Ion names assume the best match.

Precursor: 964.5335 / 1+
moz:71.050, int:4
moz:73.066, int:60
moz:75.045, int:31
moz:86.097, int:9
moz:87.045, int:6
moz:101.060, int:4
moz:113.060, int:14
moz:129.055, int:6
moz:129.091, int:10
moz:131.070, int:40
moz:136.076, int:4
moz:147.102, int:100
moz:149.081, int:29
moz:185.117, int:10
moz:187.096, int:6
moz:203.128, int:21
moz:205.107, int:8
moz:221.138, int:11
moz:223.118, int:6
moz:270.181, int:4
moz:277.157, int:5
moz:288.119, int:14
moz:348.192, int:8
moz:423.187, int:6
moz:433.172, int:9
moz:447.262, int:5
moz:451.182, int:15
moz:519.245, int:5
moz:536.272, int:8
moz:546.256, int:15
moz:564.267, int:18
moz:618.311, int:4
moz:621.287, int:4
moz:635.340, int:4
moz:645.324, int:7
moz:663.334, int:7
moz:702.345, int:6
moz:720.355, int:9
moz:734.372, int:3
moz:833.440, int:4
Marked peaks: b5 = 564.27 | b5-H2O = 546.26 | b4 = 451.18 | b3 = 288.12 | b4-H2O = 433.17 | L/I immonium = 86.10 | b7 = 720.36 | a5 = 536.27 | int(AYL) = 348.19 | b6 = 663.33 | b6-H2O = 645.32 | b7-H2O = 702.35 | a4 = 423.19 | int(AYLV) = 447.26 | int(LVG) = 270.18 | a6 = 635.34 | Y immonium = 136.08 | b8 = 833.44
Leading candidate: SEAYLVGLL
Est. probability: 98%
PTMs: none | Molecular formula: C45H73N9O14 | Monoisotopic mass: 963.5277 Da | Precursor mass error: -1.5 ppm | Bonds covered: 6 of 8 | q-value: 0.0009 | Protein match: Histone H3.3C (H3-5, Q6NXT2) | Residues: 96-104

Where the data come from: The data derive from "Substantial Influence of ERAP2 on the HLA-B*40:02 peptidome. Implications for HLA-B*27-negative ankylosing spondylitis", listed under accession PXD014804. The material is from Homo sapiens. The sample: strain: HMy2.C1R transfected with HLA-B*40:02; material: B lymphoblastoid cells; extract: HLA class I-bound peptides (W6/32 immunoaffinity, acid elution). There was no protease digestion in this experiment. Instrument: Q Exactive; fragmentation: HCD.